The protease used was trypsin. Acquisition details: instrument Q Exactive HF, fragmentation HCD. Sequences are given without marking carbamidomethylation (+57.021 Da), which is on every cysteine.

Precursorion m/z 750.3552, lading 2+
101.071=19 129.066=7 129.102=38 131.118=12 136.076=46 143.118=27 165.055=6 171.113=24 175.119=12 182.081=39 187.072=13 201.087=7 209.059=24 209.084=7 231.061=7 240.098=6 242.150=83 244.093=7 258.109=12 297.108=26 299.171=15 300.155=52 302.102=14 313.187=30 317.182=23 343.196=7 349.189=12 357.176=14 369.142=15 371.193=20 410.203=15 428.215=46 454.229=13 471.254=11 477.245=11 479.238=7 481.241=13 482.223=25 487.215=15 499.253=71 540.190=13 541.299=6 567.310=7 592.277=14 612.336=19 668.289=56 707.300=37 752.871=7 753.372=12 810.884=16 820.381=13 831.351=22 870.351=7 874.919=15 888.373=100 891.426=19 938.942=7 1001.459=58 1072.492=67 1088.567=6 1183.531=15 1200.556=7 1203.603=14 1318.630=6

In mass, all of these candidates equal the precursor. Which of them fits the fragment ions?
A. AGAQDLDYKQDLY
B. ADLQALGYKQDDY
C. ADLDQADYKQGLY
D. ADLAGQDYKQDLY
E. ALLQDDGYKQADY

The answer is ADLQALGYKQDDY, option B.

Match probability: 99%
Fragment annotation: 101.071 immonium Q, 136.076 immonium Y, 143.118 internal LG-CO, 171.113 internal LG, 182.081 y1, 187.072 b2, 231.061 internal DD, 242.150 internal LQ, 244.093 internal QD, 297.108 y2, 300.155 b3, 313.187 internal LQA, 349.189 internal GYK, 357.176 internal DLQ, 410.203 b4-H2O, 428.215 b4, 471.254 a5, 477.245 internal GYKQ, 481.241 b5-H2O, 482.223 b5-NH3, 487.215 internal KQDD, 499.253 b5, 540.190 y4, 612.336 b6, 668.289 y5, 831.351 y6, 888.373 y7, 1001.459 y8, 1072.492 y9, 1088.567 b10, 1183.531 y10-NH3, 1200.556 y10, 1203.603 b11, 1318.630 b12